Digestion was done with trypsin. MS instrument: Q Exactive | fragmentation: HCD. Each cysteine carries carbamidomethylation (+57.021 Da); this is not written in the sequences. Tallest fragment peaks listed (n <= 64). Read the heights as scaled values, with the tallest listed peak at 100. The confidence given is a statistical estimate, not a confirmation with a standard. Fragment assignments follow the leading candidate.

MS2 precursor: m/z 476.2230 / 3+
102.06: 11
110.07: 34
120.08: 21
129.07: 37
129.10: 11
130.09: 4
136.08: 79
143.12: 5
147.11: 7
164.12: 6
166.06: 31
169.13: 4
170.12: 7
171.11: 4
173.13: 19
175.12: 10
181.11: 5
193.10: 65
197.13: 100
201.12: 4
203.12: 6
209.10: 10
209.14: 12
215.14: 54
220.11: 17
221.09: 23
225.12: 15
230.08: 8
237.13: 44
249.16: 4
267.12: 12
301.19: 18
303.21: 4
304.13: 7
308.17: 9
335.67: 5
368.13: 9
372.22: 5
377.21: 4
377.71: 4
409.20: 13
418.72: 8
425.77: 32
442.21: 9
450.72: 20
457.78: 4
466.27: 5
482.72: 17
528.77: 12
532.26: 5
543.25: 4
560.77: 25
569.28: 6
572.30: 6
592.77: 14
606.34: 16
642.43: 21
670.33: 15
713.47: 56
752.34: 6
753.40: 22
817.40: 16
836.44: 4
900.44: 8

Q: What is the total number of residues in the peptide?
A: Length: 11 residues.

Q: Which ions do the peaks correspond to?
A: 147.11 = y1, 303.21 = y2, 466.27 = y3, 670.33 = y5, 335.67 = y5²⁺, 817.40 = y6, 409.20 = y6²⁺, 482.72 = y7²⁺, 592.77 = y9²⁺, 129.10 = y1-H2O, 130.09 = y1-NH3, 606.34 = y5-CH4SO, 753.40 = y6-CH4SO, 377.21 = y6-CH4SO²⁺, 900.44 = y7-CH4SO, 450.72 = y7-CH4SO²⁺, 560.77 = y9-CH4SO²⁺, 225.12 = b2-H2O, 102.06 = a1, 215.14 = a2, 368.13 = int(GYM[+15.9949]), 120.08 = Imm-F, 136.08 = Imm-Y

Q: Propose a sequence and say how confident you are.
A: EIGYM[+15.9949]FGM[+15.9949]YRK (very high)

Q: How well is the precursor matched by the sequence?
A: Using the theoretical m/z of 476.2213, one obtains an error of +3.6 ppm.

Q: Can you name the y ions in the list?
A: y1, y2, y3, y5, y6, y7 and y9.